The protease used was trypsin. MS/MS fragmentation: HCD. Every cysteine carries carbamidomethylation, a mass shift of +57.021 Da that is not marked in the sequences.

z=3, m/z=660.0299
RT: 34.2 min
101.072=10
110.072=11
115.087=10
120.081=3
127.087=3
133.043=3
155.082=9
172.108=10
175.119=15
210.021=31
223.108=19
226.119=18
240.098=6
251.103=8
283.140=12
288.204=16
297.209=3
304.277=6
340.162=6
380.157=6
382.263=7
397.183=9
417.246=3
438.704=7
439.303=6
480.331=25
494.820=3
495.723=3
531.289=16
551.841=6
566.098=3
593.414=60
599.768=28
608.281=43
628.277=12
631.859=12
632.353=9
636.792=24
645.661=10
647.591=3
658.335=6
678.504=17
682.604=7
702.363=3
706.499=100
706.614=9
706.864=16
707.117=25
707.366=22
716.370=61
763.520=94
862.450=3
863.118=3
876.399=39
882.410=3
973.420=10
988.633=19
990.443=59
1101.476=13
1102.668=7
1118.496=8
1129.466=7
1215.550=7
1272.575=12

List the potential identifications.
1. RPIILIGPQNCGQNELR (secure)

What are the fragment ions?
101.072,Q immonium
127.087,internal GP-28
133.043,C(cam) immonium
155.082,internal GP
175.119,y1
226.119,internal PQ
283.140,internal GPQ
288.204,y2
297.209,b5^2
340.162,internal PQN
382.263,b7^2
397.183,internal GPQN
417.246,y3
438.704,y7^2
480.331,b4
494.820,b9^2
495.723,y8^2
531.289,y4
551.841,b10^2
593.414,b5
599.768,y10-17^2
608.281,y10^2
628.277,y11-17^2
631.859,b11^2
636.792,y11^2
678.504,a6
706.499,b6
716.370,y6
763.520,b7
876.399,y7
973.420,y8-17
988.633,b9
990.443,y8
1101.476,y9-17
1102.668,b10
1118.496,y9
1215.550,y10
1272.575,y11

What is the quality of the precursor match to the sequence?
By calculation the m/z is 660.0265, which means an error of +5.1 ppm.

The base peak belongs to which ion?
mz=706.499; ion=b6; description=the first 6 residues (RPIILI), charge 1+

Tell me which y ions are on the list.
y1, y2, y3, y4, y6, y7, y8, y9, y10 and y11.